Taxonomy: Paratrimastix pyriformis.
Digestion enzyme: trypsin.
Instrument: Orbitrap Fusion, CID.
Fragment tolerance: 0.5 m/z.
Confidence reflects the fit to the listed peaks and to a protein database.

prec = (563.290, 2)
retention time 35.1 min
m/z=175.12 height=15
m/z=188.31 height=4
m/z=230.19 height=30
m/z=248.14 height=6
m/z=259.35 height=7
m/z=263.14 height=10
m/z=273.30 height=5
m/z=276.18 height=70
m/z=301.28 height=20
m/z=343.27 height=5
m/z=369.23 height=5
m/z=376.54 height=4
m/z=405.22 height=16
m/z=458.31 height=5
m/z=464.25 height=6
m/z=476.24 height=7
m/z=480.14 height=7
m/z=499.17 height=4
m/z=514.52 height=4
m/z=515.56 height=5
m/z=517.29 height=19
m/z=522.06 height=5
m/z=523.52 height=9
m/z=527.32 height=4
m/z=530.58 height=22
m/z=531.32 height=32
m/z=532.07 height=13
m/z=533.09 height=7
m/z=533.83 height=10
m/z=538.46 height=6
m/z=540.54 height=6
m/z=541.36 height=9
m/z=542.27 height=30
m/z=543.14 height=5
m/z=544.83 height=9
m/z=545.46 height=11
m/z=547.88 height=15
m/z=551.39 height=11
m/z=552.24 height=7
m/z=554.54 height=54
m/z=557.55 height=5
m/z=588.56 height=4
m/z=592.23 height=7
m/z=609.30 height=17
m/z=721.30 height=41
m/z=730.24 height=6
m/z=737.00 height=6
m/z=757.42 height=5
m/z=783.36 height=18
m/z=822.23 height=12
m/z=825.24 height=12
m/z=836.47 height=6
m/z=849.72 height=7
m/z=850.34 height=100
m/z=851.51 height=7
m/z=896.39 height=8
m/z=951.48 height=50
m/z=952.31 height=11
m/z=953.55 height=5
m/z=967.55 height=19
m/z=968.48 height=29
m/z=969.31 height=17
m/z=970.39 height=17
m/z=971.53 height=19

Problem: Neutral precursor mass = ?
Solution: Taking the proton mass 1.00728 off the m/z and then multiplying by 2 gives 1124.565 Da.

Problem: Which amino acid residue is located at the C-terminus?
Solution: R (arginine).

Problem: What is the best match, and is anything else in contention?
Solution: [TMT6plex]-AYQEETR
Posterior probability: 0.99
Next best: none

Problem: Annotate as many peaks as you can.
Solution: 175.12 [y1]; 273.30 [a1]; 276.18 [y2]; 301.28 [b1]; 405.22 [y3]; 464.25 [b2]; 517.29 [y4-NH3]; 554.54 [prec-H2O++]; 592.23 [b3]; 721.30 [b4]; 825.24 [y6]; 850.34 [b5]; 851.51 [b5 iso1]; 951.48 [b6]; 952.31 [b6 iso1]

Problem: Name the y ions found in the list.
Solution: y1, y2, y3 and y6.

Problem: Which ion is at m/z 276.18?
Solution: It is y2 at m/z 276.18: the last 2 residues (TR), charge 1+.